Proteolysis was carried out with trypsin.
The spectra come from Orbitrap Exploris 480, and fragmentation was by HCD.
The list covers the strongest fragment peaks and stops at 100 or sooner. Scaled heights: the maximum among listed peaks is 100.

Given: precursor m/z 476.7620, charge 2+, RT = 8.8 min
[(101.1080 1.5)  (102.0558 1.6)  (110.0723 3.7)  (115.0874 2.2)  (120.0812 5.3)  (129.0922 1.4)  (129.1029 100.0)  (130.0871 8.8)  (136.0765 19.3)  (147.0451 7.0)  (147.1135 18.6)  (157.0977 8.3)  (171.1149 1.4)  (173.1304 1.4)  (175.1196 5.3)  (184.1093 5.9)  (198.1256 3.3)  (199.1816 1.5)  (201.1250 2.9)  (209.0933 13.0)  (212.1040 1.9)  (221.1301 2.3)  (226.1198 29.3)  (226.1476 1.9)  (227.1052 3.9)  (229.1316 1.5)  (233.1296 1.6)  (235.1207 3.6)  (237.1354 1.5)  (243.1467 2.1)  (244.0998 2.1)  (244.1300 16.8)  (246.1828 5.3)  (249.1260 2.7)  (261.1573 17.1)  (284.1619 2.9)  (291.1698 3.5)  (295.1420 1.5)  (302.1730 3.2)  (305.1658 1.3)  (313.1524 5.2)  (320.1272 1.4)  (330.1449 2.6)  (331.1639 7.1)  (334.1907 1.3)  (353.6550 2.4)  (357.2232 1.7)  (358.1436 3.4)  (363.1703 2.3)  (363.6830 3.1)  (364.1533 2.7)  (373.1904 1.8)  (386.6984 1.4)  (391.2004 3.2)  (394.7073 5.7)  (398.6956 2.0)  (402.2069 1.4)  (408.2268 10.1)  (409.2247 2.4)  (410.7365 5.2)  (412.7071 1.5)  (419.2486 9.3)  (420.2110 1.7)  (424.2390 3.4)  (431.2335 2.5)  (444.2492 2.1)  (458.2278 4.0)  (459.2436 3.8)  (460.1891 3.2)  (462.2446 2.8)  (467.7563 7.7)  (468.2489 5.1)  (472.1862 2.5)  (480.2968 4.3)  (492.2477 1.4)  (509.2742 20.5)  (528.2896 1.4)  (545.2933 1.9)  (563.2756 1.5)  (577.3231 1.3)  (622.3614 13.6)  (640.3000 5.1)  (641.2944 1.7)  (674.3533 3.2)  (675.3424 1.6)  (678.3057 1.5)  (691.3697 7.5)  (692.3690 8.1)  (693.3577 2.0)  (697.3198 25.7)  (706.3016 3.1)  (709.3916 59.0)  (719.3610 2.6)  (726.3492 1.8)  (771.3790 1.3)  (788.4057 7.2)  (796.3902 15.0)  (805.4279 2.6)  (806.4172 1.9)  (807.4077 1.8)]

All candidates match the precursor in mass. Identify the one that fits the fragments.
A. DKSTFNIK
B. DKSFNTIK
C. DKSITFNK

C. Matched b and y ions: 8 for A, 7 for B and 13 for C.

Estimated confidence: 0.99
Peak assignments: 147.1135 [y1] | 261.1573 [y2] | 408.2268 [y3] | 509.2742 [y4] | 622.3614 [y5] | 709.3916 [y6] | 419.2486 [y7^2] | 244.1300 [b2] | 331.1639 [b3] | 444.2492 [b4] | 545.2933 [b5] | 692.3690 [b6] | 806.4172 [b7] | 129.1029 [y1-18] | 130.0871 [y1-17] | 243.1467 [y2-18] | 391.2004 [y3-17] | 492.2477 [y4-17] | 410.7365 [y7-17^2] | 226.1198 [b2-18] | 227.1052 [b2-17] | 313.1524 [b3-18] | 674.3533 [b6-18] | 675.3424 [b6-17] | 788.4057 [b7-18] | 394.7073 [b7-18^2] | 467.7563 [parent-18^2] | 468.2489 [parent-17^2] | 173.1304 [internal-SI-28] | 201.1250 [internal-SI] | 221.1301 [internal-TF-28] | 249.1260 [internal-TF] | 284.1619 [internal-SIT-18] | 302.1730 [internal-SIT] | 363.1703 [internal-TFN] | 101.1080 [K immonium] | 120.0812 [F immonium]